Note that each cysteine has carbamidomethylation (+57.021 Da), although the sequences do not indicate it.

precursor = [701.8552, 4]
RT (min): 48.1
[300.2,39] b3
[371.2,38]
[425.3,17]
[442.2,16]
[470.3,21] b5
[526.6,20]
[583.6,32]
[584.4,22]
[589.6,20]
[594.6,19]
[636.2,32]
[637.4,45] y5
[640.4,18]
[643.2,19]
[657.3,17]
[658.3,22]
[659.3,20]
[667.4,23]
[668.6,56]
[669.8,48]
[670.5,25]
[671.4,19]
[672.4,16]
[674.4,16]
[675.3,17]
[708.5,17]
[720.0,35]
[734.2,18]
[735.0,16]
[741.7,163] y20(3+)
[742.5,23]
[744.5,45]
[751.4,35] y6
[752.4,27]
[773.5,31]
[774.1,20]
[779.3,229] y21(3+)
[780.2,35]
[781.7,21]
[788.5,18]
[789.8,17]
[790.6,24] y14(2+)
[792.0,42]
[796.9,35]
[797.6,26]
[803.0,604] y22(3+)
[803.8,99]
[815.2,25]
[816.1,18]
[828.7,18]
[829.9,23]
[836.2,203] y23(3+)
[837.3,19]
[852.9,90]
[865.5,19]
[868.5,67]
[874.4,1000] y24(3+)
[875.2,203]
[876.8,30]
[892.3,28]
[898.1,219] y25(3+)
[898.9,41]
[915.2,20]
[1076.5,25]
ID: LADVALAM(+15.99)SHEALQATNSTLNPDIHR - firm
Molecular formula: C118H194N36O41S
Explained intensity: 61%
Bond coverage: 9 of 25
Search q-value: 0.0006
Source protein: Histidine ammonia-lyase (C4B63_63g35, A0A2V2UYJ3)
Taxon: Trypanosoma cruzi
Precursor neutral mass: 2803.392 Da

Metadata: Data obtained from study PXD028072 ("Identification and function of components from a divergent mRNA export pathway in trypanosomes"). The biological source of the sample is Trypanosoma cruzi Dm28c. The sample: strain: Dm28c; genotype: wild type. The protease used was trypsin. These spectra were measured on LTQ Orbitrap XL ETD. Fragment m/z values are accurate only to about 0.5.